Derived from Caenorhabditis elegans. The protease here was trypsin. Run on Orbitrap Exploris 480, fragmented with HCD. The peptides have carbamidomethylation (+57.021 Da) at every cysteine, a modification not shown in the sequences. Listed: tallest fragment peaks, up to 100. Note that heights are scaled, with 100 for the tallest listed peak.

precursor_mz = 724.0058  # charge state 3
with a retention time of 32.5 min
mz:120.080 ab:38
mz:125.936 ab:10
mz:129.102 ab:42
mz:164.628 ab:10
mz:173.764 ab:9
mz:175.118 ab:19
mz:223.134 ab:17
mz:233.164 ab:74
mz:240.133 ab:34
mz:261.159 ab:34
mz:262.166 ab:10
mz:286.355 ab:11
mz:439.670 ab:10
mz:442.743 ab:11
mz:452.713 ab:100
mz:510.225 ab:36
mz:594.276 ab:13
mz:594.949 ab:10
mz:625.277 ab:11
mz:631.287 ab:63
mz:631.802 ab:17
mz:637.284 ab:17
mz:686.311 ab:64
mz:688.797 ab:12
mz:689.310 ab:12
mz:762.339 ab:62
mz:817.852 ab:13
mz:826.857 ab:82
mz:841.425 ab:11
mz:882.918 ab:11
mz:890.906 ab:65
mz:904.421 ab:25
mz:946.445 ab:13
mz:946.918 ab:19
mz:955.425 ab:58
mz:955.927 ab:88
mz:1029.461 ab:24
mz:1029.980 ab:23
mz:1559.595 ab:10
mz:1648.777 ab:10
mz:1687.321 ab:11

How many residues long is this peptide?
It has 17 residues.

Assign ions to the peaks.
y1+ at 175.118, y3++ at 223.134, y7+ at 904.421, y7++ at 452.713, y8++ at 510.225, y10++ at 631.287, y11++ at 688.797, y12++ at 762.339, y13++ at 826.857, y14++ at 890.906, y14+++ at 594.276, y15++ at 955.425, y15+++ at 637.284, y16+++ at 686.311, b2+ at 261.159, y13-H2O++ at 817.852, y15-NH3++ at 946.918, b10-NH3++ at 625.277, a2+ at 233.164, F immonium at 120.080, y15++ isotope at 955.927

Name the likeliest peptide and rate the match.
IFEKEFDLEN(+0.98)NESENRR
Probability: 98%
Other contenders: -